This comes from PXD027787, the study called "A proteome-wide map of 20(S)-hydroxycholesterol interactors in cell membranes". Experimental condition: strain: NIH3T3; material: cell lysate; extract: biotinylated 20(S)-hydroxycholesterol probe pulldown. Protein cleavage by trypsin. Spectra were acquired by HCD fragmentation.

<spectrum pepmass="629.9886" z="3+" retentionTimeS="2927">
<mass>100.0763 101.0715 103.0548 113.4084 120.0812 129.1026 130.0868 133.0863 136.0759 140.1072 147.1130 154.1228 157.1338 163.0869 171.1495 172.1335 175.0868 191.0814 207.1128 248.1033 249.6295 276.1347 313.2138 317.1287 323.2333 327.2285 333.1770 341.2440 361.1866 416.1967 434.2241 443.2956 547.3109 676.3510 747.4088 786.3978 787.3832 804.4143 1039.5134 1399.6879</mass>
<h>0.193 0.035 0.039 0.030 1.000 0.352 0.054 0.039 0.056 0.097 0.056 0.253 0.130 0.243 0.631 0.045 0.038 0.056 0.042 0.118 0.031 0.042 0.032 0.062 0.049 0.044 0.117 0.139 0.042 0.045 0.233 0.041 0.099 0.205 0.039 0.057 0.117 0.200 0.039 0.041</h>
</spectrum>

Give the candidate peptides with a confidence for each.
[+43.0058]-FGLKPYTSFQELTGEK
Certainty: 90%

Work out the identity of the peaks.
y1 = 147.11, y3 = 333.18, y4 = 434.22, y5 = 547.31, y6 = 676.35, y7 = 804.41, y12 = 1399.69, b1 = 191.08, b2 = 248.10, b3 = 361.19, y1-H2O = 129.10, y1-NH3 = 130.09, y7-H2O = 786.40, y7-NH3 = 787.38, a1 = 163.09, int(FQ) = 276.13, immonium Q = 101.07, immonium F = 120.08, immonium Y = 136.08

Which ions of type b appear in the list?
b1, b2 and b3.

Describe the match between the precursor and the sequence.
The calculated m/z is 629.9878, so the error is +1.3 ppm.

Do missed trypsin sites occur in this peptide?
Missed cleavages: none.